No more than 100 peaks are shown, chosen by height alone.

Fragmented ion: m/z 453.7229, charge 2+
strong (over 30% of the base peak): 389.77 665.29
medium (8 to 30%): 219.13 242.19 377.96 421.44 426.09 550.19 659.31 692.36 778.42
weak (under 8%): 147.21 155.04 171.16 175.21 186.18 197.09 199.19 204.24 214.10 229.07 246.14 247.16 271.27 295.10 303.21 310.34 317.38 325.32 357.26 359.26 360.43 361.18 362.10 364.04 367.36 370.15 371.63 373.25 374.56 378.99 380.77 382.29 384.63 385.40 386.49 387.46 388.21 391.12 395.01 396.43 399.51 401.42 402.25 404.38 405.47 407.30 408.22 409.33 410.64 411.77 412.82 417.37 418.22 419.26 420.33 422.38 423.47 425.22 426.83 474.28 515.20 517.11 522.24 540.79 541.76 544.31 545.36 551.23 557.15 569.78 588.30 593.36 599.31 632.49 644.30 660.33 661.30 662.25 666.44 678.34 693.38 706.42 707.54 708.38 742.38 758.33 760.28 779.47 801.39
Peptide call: QIDDC(cam)KK (90%)
Modified residues: carbamidomethylation on C5
Theoretical neutral mass: 905.4277 Da
Error: +3.9 ppm
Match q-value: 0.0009
Neutral mass: 905.431 Da
What each peak is:
- y1, 147.21
- b2, 242.19
- b3, 357.26
- y6^2+, 389.77
- y3-17, 418.22
- y4, 550.19
- y4 13C, 551.23
- y5, 665.29
- y5 13C, 666.44
- b6-18, 742.38
- y6, 778.42
- y6 13C, 779.47

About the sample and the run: The material is from Arabidopsis thaliana. Conditions of this sample: strain: Col-0; material: whole seedlings; genotype: wild type; treatment: GFP-Trap pull-down; time: 2 weeks; medium: half-strength MS agar; extract: GFP-Trap co-immunoprecipitate, in-gel trypsin digest. Proteolytic enzyme: trypsin. Instrument: LTQ Orbitrap Velos, CID. Fragment m/z values are accurate only to about 0.5.